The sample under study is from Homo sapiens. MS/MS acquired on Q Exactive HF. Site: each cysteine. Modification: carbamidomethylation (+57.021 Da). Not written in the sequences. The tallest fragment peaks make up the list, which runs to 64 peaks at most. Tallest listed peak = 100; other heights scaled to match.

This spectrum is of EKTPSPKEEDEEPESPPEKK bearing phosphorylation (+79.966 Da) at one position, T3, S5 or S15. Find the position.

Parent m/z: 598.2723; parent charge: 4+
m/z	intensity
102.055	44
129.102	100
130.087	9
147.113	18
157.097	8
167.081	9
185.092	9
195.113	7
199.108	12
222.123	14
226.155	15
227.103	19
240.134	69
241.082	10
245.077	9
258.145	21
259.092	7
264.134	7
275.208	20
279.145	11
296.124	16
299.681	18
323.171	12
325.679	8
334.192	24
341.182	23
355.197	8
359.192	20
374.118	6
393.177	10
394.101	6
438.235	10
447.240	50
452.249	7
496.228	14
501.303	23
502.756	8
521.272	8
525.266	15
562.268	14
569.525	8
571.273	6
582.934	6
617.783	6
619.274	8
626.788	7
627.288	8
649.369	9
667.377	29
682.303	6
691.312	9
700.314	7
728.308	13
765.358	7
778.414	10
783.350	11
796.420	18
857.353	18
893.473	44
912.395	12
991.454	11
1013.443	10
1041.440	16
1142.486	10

With the modification on S15 there is a fit to y8²⁺ at 496.228, y6 at 765.358 and y8 at 991.454; with it on S5 there is not. b3 at 359.192, y8²⁺ at 496.228 and y8 at 991.454: consistent with S15, not with T3. The modification is located at S15, i.e. EKTPSPKEEDEEPES[Phospho]PPEKK.

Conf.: 99%
Assigned peaks: 102.055 [a1] | 129.102 [y1-H2O] | 130.087 [y1-NH3] | 147.113 [y1] | 157.097 [internal PS-CO] | 167.081 [internal PS-H2O] | 185.092 [internal PS] | 195.113 [internal PP] | 199.108 [internal TP] | 226.155 [internal PK] | 227.103 [internal EP] | 240.134 [b2-H2O] | 241.082 [internal EE-H2O] | 245.077 [internal ED] | 258.145 [b2] | 259.092 [internal EE] | 275.208 [y2] | 299.681 [y5²⁺] | 334.192 [y6-H3PO4²⁺] | 341.182 [b3-H2O] | 355.197 [internal PKE] | 359.192 [b3] | 374.118 [internal EED] | 394.101 [internal PES[Phospho]] | 438.235 [b4-H2O] | 447.240 [y8-H3PO4²⁺] | 452.249 [internal PPEK] | 496.228 [y8²⁺] | 501.303 [y4] | 525.266 [b5-H2O] | 562.268 [b10-H2O²⁺] | 571.273 [b10²⁺] | 626.788 [b11-H2O²⁺] | 627.288 [b11-H2O²⁺ iso1] | 667.377 [y6-H3PO4] | 691.312 [b12-H2O²⁺] | 700.314 [b12²⁺] | 728.308 [internal PKEEDE] | 765.358 [y6] | 796.420 [y7-H3PO4] | 893.473 [y8-H3PO4] | 991.454 [y8]